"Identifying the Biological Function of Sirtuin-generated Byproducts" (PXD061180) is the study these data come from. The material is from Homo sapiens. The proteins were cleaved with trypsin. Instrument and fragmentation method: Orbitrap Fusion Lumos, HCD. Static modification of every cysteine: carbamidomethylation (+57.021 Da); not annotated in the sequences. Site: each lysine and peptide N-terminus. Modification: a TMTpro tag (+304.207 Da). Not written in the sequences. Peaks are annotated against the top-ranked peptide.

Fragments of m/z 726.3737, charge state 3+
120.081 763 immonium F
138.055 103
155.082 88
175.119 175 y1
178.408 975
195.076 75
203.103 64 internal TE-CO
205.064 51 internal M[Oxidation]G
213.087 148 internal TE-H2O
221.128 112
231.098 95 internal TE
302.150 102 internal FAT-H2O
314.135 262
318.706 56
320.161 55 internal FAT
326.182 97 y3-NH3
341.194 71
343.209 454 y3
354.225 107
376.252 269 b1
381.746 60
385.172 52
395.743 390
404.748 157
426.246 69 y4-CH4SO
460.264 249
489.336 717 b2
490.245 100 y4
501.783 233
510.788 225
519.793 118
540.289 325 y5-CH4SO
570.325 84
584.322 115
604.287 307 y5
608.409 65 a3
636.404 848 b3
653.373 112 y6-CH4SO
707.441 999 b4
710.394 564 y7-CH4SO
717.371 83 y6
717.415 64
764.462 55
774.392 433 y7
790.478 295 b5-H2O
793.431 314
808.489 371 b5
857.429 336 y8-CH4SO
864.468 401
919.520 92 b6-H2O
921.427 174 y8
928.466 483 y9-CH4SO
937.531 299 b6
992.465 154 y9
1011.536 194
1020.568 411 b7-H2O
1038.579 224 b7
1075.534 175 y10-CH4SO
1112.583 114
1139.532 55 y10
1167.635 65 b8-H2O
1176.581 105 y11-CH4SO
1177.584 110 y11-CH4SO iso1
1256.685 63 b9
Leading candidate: ALFATETFAM[Oxidation]GINM[Oxidation]PAR, very high
Elemental formula: C90[13C]7H154N22[15N]2O28S2
Calculated monoisotopic mass: 2176.0981 Da
Precursor mass error: +0.5 ppm
Explained intensity: 69%
Bond coverage: 15 of 16
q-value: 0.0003